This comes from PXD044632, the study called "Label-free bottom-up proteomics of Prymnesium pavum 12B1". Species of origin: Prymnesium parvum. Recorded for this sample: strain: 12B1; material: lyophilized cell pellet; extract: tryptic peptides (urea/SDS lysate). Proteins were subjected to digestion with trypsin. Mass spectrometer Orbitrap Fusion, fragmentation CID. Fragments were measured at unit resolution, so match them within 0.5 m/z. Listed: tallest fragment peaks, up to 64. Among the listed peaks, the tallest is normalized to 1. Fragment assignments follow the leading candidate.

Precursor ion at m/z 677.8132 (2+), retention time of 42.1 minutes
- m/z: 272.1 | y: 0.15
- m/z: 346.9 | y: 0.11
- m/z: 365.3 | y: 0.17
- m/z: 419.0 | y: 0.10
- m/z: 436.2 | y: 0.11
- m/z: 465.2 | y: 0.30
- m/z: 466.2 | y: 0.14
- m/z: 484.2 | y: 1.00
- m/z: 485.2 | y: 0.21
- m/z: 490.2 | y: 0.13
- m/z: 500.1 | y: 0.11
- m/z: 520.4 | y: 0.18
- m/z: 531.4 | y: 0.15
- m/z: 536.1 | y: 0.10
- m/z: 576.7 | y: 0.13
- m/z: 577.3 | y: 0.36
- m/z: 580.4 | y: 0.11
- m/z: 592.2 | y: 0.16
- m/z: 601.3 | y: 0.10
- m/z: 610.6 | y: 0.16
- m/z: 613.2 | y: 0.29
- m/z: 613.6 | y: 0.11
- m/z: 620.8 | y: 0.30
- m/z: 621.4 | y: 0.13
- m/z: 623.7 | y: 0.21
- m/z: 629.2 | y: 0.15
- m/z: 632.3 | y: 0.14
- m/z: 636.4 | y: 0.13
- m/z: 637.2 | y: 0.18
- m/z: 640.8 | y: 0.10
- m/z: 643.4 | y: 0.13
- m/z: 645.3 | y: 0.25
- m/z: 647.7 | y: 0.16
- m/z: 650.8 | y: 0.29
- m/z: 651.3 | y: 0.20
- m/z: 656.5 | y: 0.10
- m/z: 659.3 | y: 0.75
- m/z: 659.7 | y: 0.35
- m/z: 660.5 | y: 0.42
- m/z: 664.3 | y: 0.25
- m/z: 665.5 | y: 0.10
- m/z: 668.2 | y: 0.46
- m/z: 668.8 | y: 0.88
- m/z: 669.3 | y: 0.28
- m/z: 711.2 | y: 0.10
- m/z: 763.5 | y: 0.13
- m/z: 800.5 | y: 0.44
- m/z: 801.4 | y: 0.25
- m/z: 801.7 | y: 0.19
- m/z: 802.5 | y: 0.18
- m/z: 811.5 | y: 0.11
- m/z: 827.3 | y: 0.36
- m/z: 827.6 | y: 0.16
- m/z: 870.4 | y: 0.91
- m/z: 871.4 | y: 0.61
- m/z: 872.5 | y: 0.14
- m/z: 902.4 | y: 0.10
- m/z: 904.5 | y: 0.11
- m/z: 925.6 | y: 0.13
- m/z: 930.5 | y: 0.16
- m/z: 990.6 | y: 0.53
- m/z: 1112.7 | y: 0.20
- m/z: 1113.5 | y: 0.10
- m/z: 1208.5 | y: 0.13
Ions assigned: 484.2 -> y4, 613.2 -> y5 +E, 827.3 -> y7 +TL, 990.6 -> y8 +Y, 577.3 -> y9 2+ +Y, 620.8 -> y10 2+ +S, 365.3 -> b3 +NSY, 629.2 -> b5 +YT, 1208.5 -> b10, 346.9 -> b3-H2O, 500.1 -> a4, 668.8 -> precursor-H2O 2+, 485.2 -> y4 M+1
Best hit: NSYYTLEEAHK
Estimated probability: 99%
Lower-ranked matches: -
Molecular formula: C60H87N15O21; Mass error: -6.1 ppm; Backbone bonds with an ion: 8 of 10; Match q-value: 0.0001; Organism: Prymnesium parvum